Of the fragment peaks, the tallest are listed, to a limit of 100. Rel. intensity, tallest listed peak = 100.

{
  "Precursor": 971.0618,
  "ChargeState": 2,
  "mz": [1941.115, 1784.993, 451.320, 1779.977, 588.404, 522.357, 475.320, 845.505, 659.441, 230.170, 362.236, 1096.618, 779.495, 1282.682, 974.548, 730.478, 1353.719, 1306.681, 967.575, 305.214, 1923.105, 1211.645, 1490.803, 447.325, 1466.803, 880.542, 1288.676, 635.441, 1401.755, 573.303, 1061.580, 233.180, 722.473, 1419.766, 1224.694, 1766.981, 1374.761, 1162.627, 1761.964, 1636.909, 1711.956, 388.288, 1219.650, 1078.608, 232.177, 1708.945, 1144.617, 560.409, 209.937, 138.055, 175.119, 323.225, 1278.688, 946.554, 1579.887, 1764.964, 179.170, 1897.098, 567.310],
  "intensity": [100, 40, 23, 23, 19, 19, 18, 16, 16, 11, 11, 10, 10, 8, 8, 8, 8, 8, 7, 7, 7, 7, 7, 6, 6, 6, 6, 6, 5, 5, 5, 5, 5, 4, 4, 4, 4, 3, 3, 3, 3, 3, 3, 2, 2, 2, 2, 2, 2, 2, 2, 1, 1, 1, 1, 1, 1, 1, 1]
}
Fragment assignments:
* 451.320 = y1 +K[+304.2071]
* 522.357 = y2 +A
* 635.441 = y3 +I
* 722.473 = y4 +S
* 779.495 = y5 +G
* 880.542 = y6 +T
* 967.575 = y7 +S
* 1096.618 = y8 +E
* 1211.645 = y9 +D
* 1282.682 = y10 +A
* 1353.719 = y11 +A
* 1466.803 = y12 +L
* 1579.887 = y13 +I
* 362.236 = b1 +[+304.2071]-G
* 475.320 = b2 +I
* 588.404 = b3 +L
* 659.441 = b4 +A
* 730.478 = b5 +A
* 845.505 = b6 +D
* 974.548 = b7 +E
* 1061.580 = b8 +S
* 1162.627 = b9 +T
* 1219.650 = b10 +G
* 1306.681 = b11 +S
* 1419.766 = b12 +I
* 1490.803 = b13 +A
* 1078.608 = y8-H2O
* 1144.617 = b9-H2O
* 1288.676 = b11-H2O
* 1401.755 = b12-H2O
* 447.325 = a2
* 560.409 = a3
* 946.554 = a7
* 1278.688 = a11
* 1941.115 = precursor
* 305.214 = cleaved tag
Sequences that fit:
#1 [+304.2071]-GILAADESTGSIAK[+304.2071], very high, 99%
PTMs: a TMTpro tag on the N-terminus and a TMTpro tag on K14 | Precursor mass error: +0.8 ppm | Intensity explained: 74% | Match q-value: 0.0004 | Organism: Python bivittatus | Order taken from the database: none

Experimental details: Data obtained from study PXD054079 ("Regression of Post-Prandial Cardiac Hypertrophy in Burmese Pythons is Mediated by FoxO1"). The sample comes from Python bivittatus. Conditions of this sample: material: heart ventricle tissue; mixed: pooled feeding timepoints (TMT multiplex). Digested with trypsin. The mass spectrometer used for acquisition was Q Exactive HF-X. Processing: isotope clusters collapsed and converted to charge 1; other peaks left as measured.